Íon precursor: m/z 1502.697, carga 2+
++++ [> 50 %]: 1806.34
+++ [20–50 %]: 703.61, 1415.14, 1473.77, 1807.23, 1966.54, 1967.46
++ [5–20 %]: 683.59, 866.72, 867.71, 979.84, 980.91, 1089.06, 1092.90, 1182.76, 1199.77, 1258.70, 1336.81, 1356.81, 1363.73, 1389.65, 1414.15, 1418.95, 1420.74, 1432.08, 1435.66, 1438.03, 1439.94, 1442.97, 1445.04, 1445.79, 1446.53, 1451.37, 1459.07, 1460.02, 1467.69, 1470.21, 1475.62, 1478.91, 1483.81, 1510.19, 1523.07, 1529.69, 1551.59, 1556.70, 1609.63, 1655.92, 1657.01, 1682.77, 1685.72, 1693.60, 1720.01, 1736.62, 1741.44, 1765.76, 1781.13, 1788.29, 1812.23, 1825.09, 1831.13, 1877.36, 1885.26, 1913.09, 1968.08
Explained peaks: y6 (703.61), y7 (866.72), y8 (979.84), y8 M+1 (980.91), y9 (1092.90), b11-NH3 (1182.76), b11 (1199.77), b13-NH3 or y25++ (1336.81), y13 (1523.07), y16-H2O (1788.29), y16 (1806.34), y16 M+1 (1807.23), y17 (1877.36), b18 (1913.09)
Proposed sequence: W[Dioxidation]NYDGSSTGQAPGEDSEVILYPQAIFK (outside chance)
Measured neutral mass: 3003.379 Da

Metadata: This one is from Selaginella moellendorffii. The sample: run type: fraction series; material: green tissue; extract: native protein extract, size exclusion chromatography; fraction: SEC fraction 04. Proteolysis: trypsin. The instrument used was Orbitrap Fusion Lumos. Fragment masses are of low resolution, good to about 0.5 m/z.